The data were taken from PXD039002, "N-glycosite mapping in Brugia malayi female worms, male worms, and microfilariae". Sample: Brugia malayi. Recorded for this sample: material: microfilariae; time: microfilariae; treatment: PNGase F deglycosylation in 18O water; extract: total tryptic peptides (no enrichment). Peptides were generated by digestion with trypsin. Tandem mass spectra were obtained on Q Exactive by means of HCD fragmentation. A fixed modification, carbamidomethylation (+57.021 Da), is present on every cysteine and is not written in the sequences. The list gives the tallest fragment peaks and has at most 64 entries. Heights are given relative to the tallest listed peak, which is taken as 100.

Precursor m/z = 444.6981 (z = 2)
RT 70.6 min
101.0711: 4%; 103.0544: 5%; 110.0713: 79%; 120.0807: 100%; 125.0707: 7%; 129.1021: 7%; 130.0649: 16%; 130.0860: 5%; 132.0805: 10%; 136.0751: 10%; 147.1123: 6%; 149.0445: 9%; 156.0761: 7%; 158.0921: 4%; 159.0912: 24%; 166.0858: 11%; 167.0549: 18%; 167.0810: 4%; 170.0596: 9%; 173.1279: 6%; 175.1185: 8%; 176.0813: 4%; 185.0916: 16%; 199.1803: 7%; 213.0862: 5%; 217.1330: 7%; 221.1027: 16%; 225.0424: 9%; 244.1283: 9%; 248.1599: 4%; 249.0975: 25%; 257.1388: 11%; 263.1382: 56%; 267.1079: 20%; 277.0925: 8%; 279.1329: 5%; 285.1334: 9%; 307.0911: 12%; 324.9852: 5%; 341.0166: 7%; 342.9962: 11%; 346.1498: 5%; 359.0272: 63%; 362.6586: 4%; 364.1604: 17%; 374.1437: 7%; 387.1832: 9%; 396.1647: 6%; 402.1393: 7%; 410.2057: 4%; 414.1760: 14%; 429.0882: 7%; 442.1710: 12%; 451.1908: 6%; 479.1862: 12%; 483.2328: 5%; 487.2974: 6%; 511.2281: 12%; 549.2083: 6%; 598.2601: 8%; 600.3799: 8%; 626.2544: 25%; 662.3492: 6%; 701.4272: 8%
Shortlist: {"DPEHFPF": 0.95}
Elemental formula: C43H53N9O12 | Error: +0.3 ppm | Matched intensity: 45% | Taxon: Brugia malayi | Observed mass: 887.382 Da | Order taken from the database: E3-H4
Fragment assignments:
166.0858,y1
263.1382,y2
410.2057,y3
387.1832,y6++
213.0862,b2
479.1862,b4
626.2544,b5
185.0916,a2
451.1908,a4
598.2601,a5
346.1498,int(PEH-H2O)
364.1604,int(PEH)
396.1647,int(EHF-H2O)
414.1760,int(EHF)
511.2281,int(PEHF)
110.0713,imm(H)
120.0807,imm(F)